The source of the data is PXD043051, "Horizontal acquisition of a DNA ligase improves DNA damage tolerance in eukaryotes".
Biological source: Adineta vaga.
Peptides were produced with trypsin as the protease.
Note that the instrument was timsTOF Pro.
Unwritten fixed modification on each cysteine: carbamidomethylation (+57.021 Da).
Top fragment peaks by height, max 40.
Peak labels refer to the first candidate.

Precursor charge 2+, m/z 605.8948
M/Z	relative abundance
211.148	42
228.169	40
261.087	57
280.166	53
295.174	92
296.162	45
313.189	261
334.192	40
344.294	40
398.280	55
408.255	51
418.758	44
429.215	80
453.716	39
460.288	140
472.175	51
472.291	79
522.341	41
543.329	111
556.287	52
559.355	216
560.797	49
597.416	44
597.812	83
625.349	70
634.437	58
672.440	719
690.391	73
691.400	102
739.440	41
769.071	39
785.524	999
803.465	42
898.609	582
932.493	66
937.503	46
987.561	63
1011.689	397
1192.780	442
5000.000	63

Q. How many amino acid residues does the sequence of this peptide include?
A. It contains 11 residues.

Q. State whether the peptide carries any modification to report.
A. Negative.

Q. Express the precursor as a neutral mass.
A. 1209.775 Da, from (m/z − 1.00728) × 2.

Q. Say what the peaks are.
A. {"y7": 785.524, "y6": 672.440, "y8": 898.609, "y9": 1011.689, "b3": 313.189, "y5": 559.355, "y4": 460.288, "b3-H2O": 295.174, "b3-NH3": 296.162}

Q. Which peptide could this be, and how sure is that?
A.
1. QALILLVTALR - 0.99

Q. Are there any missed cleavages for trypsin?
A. There are none.